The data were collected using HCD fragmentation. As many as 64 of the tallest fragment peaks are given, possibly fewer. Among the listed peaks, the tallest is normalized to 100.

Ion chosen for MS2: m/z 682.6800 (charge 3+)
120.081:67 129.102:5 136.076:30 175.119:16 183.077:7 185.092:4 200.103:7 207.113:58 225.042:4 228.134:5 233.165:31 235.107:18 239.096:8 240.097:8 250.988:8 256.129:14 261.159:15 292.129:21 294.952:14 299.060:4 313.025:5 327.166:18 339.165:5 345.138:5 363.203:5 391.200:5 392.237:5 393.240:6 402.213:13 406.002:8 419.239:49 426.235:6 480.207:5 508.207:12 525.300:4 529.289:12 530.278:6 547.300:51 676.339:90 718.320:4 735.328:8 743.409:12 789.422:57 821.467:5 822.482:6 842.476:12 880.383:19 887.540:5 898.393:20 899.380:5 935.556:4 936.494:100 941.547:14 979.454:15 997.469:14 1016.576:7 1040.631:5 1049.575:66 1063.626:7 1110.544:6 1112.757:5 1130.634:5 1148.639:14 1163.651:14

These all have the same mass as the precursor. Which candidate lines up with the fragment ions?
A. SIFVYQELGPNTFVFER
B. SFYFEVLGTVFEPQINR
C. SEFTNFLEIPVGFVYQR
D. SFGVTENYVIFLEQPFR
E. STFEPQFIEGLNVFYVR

Result: D, SFGVTENYVIFLEQPFR. How many b and y ions does each candidate match? 1 for A, 2 for B, 1 for C, 15 for D and 1 for E.

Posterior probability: 0.99
Interpreted peaks: imm F (120.081), imm Y (136.076), y1 (175.119), a2 (207.113), int(IF-28) (233.165), b2 (235.107), int(IF) (261.159), b3 (292.129), int(TEN) (345.138), a4 (363.203), b4 (391.200), y3-17 (402.213), y3 (419.239), int(TENY) (508.207), y4-18 (529.289), y4 (547.300), y5 (676.339), b7 (735.328), y6 (789.422), b8-18 (880.383), b8 (898.393), y7 (936.494), b9-18 (979.454), b9 (997.469), y8 (1049.575), b10 (1110.544), y9-18 (1130.634), y9 (1148.639)